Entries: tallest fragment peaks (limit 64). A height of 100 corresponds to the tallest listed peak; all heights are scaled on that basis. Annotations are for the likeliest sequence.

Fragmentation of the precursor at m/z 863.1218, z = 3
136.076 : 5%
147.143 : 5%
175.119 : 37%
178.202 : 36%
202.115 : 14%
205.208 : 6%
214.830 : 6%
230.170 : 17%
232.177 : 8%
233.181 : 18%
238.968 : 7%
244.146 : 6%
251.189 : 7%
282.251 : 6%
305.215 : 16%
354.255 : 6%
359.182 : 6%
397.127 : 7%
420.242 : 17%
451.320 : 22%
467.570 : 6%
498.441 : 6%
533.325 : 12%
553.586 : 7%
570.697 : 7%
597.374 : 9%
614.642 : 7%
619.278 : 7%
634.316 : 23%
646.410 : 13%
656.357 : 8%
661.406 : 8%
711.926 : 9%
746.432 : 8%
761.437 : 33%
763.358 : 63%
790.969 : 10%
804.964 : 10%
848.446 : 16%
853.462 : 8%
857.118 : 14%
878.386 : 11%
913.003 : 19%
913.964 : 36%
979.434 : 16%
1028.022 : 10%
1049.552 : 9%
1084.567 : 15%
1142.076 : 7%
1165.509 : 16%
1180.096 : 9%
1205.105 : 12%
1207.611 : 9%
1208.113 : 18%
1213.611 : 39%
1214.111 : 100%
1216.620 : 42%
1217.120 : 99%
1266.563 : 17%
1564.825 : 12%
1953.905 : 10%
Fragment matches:
mz,ion
175.119,y1
634.316,y6
763.358,y7
878.386,y8
979.434,y9
1165.509,y10
1266.563,y11
913.964,y13 2+
1028.022,y15 2+
1084.567,y16 2+
420.242,b1
533.325,b2
646.410,b3
761.437,b4
597.374,b5 2+
661.406,b6 2+
711.926,b7 2+
804.964,b8 2+
913.003,b10 2+
1049.552,b13 2+
857.118,prec-H2O 3+
305.215,cleaved tag
Top hit: [+304.2071]-DLIDK[+304.2071]QTWTDEGSVSER [99%]
Molecular formula: C99[13C]14H181N25[15N]4O39 | Theoretical neutral mass: 2586.3423 Da | Precursor error: +0.5 ppm | Intensity explained: 40% | Cleavages seen: 13 of 16 | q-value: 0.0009 | Organism: Mus musculus | Measured neutral mass: 2586.344 Da | Stretches of unproven order: G12-S13, V14-E16

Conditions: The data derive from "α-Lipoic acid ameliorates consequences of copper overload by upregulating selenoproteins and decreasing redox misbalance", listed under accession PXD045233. The sample under study is from Mus musculus. The sample: strain: 3T3-L1; material: preadipocytes; method: TMTpro labelling, no fractionation. Proteins were subjected to digestion with trypsin. How were the ions fragmented? By HCD.